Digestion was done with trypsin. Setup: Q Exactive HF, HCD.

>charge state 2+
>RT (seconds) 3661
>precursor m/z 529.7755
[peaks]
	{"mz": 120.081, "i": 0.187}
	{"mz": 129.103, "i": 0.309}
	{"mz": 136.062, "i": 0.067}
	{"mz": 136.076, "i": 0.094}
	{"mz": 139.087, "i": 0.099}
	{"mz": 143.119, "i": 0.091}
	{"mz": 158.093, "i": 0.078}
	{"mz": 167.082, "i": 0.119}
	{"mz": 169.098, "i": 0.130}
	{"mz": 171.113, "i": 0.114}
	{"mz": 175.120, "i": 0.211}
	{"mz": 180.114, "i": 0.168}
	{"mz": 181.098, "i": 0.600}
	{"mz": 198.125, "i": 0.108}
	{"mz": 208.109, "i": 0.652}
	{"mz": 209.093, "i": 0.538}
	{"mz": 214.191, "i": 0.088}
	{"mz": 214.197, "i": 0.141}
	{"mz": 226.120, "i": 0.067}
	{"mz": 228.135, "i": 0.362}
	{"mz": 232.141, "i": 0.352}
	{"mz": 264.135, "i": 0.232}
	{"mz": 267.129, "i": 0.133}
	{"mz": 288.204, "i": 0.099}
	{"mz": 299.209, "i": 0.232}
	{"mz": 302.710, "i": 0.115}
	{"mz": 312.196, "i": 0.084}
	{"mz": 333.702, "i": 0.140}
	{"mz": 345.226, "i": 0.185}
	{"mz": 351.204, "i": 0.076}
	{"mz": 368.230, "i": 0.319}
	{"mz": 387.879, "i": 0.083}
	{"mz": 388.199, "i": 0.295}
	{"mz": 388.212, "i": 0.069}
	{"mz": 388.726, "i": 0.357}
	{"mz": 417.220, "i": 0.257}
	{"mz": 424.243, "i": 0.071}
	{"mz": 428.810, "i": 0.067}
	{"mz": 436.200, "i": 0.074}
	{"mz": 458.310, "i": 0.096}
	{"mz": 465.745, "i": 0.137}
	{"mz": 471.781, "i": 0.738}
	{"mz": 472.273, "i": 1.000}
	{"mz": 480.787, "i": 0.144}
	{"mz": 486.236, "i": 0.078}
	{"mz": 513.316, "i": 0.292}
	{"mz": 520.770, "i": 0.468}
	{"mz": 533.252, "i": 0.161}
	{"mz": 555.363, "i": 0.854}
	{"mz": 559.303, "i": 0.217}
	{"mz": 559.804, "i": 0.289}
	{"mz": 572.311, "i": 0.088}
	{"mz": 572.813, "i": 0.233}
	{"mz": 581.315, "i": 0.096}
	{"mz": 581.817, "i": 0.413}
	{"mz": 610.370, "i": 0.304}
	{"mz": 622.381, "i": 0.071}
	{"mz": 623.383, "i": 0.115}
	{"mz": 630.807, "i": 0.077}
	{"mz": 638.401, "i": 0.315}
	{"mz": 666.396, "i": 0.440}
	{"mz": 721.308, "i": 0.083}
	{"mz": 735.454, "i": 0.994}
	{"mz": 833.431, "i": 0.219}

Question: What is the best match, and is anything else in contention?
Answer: QPPT[Phospho]PLLGR
Reliability: 0.99
Runners-up: none found

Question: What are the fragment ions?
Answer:
* 735.454 = y7-H3PO4+
* 555.363 = y5+
* 208.109 = b2-H2O+
* 209.093 = b2-NH3+
* 520.770 = precursor-H2O++
* 232.141 = y2+
* 368.230 = y7-H3PO4++
* 638.401 = y6-H3PO4+
* 417.220 = y7++
* 833.431 = y7+
* 175.120 = y1+
* 345.226 = y3+
* 480.787 = precursor-H3PO4++
* 465.745 = y8++
* 198.125 = a2+
* 458.310 = y4+
* 158.093 = y1-NH3+
* 226.120 = b2+